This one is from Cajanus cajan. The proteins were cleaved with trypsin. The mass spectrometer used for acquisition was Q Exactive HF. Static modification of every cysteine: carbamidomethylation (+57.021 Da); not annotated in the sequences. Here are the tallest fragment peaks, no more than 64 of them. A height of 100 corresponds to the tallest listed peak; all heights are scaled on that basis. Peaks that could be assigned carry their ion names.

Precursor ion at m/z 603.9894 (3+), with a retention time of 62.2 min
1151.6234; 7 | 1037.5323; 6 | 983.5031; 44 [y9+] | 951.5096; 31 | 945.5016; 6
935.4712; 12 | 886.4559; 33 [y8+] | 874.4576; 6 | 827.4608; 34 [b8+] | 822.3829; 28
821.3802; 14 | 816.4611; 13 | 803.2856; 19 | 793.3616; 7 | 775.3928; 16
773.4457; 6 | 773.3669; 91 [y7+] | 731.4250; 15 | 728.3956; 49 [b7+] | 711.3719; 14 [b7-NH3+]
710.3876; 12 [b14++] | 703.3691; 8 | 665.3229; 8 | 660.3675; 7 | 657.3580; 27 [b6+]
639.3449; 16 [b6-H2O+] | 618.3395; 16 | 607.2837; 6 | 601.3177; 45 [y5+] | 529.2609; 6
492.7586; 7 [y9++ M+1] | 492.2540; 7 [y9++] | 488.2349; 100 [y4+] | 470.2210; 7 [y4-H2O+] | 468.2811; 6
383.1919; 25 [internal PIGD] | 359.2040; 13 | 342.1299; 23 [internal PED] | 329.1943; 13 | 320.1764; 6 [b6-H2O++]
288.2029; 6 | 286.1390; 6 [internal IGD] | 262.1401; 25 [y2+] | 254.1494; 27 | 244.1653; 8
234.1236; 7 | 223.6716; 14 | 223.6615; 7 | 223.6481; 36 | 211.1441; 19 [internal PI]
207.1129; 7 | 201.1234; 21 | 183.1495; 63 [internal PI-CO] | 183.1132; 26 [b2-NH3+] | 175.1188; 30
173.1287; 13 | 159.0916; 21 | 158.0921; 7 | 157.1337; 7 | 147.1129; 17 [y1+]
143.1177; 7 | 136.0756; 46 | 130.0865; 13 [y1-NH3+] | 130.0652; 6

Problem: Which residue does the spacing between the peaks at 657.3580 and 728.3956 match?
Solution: Observed difference: 71.0376. Matching residue: alanine (A). Residue mass: 71.0371.

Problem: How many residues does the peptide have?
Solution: Length: 17 residues.

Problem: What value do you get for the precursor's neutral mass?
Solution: 1808.946 Da, from (m/z − 1.00728) × 3.

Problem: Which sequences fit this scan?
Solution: KALENTAVPIGDLPEDK (prob. 99%)

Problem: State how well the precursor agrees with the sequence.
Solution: The m/z should be 603.9913 in theory, so the error is -3.1 ppm.